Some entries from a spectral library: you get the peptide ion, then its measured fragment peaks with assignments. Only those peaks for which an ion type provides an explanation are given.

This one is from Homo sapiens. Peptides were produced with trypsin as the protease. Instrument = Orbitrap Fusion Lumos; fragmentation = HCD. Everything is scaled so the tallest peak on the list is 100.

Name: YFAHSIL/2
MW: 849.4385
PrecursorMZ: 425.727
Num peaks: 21
110.071 11 immonium H
120.081 18 immonium F
132.102 31 y1
136.076 100 immonium Y
260.121 6 b4^2+
278.124 7 int. AHS-H2O
283.144 44 a2
296.135 15 int. AHS
311.139 10 b2
351.177 5 b6-H2O^2+
356.172 12 int. FAH
443.203 10 int. FAHS
469.278 8 y4
519.234 8 b4
540.314 32 y5
578.270 6 a5
588.258 10 b5-H2O
606.267 12 b5
687.382 17 y6
701.340 20 b6-H2O
719.349 24 b6
Match probability: 99%